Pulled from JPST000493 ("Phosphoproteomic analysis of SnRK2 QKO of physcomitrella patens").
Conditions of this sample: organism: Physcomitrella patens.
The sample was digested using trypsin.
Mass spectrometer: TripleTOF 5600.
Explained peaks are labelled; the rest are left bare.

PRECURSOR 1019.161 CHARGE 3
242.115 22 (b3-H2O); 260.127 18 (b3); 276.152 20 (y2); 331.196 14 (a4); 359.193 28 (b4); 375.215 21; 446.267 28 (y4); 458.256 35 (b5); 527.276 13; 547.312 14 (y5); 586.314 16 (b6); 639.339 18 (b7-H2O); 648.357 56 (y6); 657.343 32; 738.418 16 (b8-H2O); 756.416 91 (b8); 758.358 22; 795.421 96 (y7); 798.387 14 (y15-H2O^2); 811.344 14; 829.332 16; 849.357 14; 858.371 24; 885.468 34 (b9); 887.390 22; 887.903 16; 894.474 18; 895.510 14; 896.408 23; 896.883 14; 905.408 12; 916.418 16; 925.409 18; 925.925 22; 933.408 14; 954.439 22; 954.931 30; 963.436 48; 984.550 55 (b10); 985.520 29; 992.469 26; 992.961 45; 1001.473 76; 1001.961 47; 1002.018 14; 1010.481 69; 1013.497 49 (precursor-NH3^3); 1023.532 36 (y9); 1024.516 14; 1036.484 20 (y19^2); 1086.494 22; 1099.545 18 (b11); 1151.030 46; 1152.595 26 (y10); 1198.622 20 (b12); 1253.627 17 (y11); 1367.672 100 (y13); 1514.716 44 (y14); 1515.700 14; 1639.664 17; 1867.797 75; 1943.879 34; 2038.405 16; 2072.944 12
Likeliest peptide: STAVVQAVEVDVDEVM[+15.9949]GGTEEVFTTAVEK (prob. 0.99)
Modifications: oxidation on M16
Elemental formula: C130H211N31O51S
Theoretical neutral mass: 3054.4591 Da
Intensity explained: 47%
Bonds covered: 19 of 28
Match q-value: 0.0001
Observed mass: 3054.461 Da
Order not shown by the fragments: S1-A3, A7-V8, D13-V15, E21-V22, A26-V27, E28-K29